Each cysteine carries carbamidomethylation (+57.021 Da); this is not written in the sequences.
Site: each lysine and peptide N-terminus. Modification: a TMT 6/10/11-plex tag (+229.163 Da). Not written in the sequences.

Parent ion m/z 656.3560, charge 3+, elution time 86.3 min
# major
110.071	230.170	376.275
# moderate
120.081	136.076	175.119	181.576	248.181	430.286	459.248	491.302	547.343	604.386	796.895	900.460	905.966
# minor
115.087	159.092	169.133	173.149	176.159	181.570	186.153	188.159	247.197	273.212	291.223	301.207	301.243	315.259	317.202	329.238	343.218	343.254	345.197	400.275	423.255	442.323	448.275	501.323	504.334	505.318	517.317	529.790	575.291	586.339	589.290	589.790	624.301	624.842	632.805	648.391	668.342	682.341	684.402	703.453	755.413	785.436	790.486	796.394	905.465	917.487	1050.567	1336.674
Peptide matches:
  SLSREDMESVLDK | 99%
Theoretical neutral mass: 1966.0447 Da
Explained intensity: 49%
From protein: Signal recognition particle receptor subunit alpha (Srpra, Q9DBG7)
Residues the ladder does not order: R4-D6, M7-E8
Fragment assignments: intact tag (230.170) | b1 (317.202) | y1 (376.275) | b2 (430.286) | b6++ (459.248) | y2 (491.302) | b3 (517.317) | b8++ (589.290) | y3 (604.386) | b9++ (632.805) | b10++ (682.341) | y4 (703.453) | b5-NH3 (785.436) | y5 (790.486) | b12++ (796.394) | b12++ isotope (796.895) | b6-NH3 (900.460) | b6 (917.487) | y7 (1050.567)

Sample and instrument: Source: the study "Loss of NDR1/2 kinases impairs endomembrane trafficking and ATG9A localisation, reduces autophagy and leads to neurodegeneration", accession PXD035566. The biological source of the sample is Mus musculus. Digestion enzyme: trypsin. Fragmentation was carried out by HCD, with Orbitrap Eclipse as the instrument.